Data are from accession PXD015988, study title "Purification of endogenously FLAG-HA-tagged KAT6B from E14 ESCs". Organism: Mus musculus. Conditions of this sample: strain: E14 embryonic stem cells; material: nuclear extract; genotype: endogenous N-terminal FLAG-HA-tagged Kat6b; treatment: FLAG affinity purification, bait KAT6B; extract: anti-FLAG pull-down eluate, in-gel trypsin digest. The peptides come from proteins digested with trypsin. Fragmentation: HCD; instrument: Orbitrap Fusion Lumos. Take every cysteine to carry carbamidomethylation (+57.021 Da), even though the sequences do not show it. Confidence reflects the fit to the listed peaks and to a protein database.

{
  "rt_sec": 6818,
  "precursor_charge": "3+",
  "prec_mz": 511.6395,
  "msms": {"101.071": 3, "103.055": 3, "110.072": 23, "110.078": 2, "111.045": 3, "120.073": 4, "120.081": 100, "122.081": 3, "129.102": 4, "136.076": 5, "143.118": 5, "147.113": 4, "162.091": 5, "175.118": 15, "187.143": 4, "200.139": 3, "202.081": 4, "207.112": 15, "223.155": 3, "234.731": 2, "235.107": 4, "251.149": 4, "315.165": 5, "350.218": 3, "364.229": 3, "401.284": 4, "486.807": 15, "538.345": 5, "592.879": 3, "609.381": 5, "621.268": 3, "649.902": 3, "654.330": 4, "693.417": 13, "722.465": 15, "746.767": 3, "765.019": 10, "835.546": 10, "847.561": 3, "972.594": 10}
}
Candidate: FSNLVHLLAHLLR (prob. 99%)
PTMs: none
Elemental formula: C72H117N21O16
Theoretical neutral mass: 1531.8987 Da
Precursor error: -1.3 ppm
Explained intensity: 78%
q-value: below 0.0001
From protein: Nucleolar MIF4G domain-containing protein 1 (Nom1, Q3UFM5)
Protein's organism: Mus musculus
Residues the ladder does not order: L4-V5
Peak assignments: 110.072 -> imm H; 120.081 -> imm F; 175.118 -> y1; 202.081 -> SN internal; 207.112 -> a2; 223.155 -> HL-CO internal; 235.107 -> b2; 251.149 -> HL internal; 315.165 -> SNL internal; 350.218 -> LVH internal; 401.284 -> y3; 486.807 -> y8²⁺; 538.345 -> y4; 592.879 -> y10²⁺; 609.381 -> y5; 649.902 -> y11²⁺; 693.417 -> y12²⁺; 722.465 -> y6; 835.546 -> y7; 972.594 -> y8